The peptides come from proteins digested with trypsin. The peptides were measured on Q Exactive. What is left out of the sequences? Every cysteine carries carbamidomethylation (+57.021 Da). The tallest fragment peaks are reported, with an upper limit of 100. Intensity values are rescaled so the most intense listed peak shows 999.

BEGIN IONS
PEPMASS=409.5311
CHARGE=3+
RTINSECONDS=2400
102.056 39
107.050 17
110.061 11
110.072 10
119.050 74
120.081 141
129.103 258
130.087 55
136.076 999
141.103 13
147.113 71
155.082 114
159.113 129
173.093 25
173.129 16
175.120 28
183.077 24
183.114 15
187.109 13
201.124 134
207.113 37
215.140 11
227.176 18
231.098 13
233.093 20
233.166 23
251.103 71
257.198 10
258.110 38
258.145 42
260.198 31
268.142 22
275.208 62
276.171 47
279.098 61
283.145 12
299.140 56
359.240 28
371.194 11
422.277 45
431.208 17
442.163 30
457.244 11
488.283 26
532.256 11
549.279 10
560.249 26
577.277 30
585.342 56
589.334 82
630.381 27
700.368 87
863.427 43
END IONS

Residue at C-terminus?
Lysine (K).

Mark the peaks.
* 136.076 = immonium Y
* 129.103 = y1-H2O
* 120.081 = immonium F
* 700.368 = y5
* 147.113 = y1
* 251.103 = int(YD-CO)
* 275.208 = y2
* 279.098 = int(YD)
* 585.342 = y4
* 130.087 = y1-NH3
* 276.171 = int(FK)
* 422.277 = y3
* 863.427 = y6
* 102.056 = a1
* 442.163 = int(YYD)
* 173.093 = a2
* 183.077 = b2-H2O
* 257.198 = y2-H2O

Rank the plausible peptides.
EAYYDYFKK [0.99]

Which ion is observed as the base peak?
The ion observed at m/z 136.076 is immonium Y. It represents the immonium ion of tyrosine.